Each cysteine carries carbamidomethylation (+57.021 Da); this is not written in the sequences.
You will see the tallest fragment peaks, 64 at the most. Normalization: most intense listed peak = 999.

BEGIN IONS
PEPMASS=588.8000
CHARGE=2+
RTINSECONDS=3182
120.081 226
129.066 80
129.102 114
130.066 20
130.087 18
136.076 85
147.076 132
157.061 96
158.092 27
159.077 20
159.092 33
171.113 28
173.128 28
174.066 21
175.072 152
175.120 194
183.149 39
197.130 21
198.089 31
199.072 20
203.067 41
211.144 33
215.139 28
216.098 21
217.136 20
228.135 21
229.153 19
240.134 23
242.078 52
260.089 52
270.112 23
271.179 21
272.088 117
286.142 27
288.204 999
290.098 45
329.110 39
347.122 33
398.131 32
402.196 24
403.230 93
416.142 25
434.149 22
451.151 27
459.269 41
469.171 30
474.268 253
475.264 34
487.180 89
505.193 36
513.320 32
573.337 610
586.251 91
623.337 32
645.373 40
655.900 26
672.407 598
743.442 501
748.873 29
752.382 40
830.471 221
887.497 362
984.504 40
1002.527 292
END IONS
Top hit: SSDGSAVVADLR
Confidence: 0.99
Close rivals: none
Mods: none
Formula: C47H81N15O20
Theoretical neutral mass: 1175.5782 Da
Bond coverage: 10 of 11
Protein's organism: Homo sapiens
Precursor neutral mass: 1175.585 Da
Fragment annotation: y2 288.204 | y5 573.337 | y6 672.407 | y7 743.442 | y9 887.497 | y10 1002.527 | y4 474.268 | y8 830.471 | y1 175.120 | b2 175.072 | a2 147.076 | b3-H2O 272.088 | b2-H2O 157.061 | y3 403.230 | b7-H2O 586.251 | b6-H2O 487.180 | internal-SDG-H2O 242.078 | internal-SDG 260.089 | b3 290.098 | internal-SD 203.067 | y10-H2O 984.504 | b4-H2O 329.110 | b6 505.193 | b4 347.122 | internal-GSA-H2O 198.089 | internal-AV 171.113 | internal-VAD 286.142 | y1-NH3 158.092 | b5-H2O 416.142 | b5 434.149 | internal-GSA 216.098 | y2-NH3 271.179 | internal-SA 159.077

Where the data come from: The biological source of the sample is Homo sapiens. Peptide fragmentation: HCD.